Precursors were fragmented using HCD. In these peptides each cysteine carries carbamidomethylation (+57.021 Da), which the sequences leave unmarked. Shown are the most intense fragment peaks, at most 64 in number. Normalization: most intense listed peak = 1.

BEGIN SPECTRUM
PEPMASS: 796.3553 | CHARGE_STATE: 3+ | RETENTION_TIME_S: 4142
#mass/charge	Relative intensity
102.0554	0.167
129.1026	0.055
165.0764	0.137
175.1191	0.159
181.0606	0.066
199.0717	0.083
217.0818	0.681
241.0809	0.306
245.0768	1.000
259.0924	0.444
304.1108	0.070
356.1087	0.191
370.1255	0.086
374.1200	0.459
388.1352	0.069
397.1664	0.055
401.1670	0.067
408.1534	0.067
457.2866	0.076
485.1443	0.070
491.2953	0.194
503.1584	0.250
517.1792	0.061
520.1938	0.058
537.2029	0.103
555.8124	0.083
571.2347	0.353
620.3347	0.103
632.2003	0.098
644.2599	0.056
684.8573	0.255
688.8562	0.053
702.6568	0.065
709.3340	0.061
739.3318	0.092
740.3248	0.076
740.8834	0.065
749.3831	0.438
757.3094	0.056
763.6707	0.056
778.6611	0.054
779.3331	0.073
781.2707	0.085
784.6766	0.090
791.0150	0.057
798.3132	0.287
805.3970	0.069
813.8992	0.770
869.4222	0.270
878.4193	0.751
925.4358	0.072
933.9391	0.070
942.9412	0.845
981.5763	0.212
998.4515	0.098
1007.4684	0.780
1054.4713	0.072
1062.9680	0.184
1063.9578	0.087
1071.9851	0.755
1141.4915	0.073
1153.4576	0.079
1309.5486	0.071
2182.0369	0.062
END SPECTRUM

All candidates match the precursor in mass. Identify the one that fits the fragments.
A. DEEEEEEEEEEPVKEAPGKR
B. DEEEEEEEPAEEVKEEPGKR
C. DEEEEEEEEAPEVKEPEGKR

A, peptide DEEEEEEEEEEPVKEAPGKR. Matched b and y fragment ions: 17 for A, 13 for B and 13 for C.

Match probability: 99%
Peak assignments: 175.1191 [y1], 457.2866 [y4], 981.5763 [y9], 491.2953 [y9²⁺], 555.8124 [y10²⁺], 620.3347 [y11²⁺], 684.8573 [y12²⁺], 749.3831 [y13²⁺], 813.8992 [y14²⁺], 878.4193 [y15²⁺], 942.9412 [y16²⁺], 1007.4684 [y17²⁺], 1071.9851 [y18²⁺], 245.0768 [b2], 374.1200 [b3], 503.1584 [b4], 632.2003 [b5], 805.3970 [y14-NH3²⁺], 869.4222 [y15-H2O²⁺], 933.9391 [y16-H2O²⁺], 998.4515 [y17-H2O²⁺], 1062.9680 [y18-H2O²⁺], 356.1087 [b3-H2O], 485.1443 [b4-H2O], 217.0818 [a2], 241.0809 [int. EE-H2O], 259.0924 [int. EE], 370.1255 [int. EEE-H2O], 388.1352 [int. EEE], 517.1792 [int. EEEE], 102.0554 [E immonium]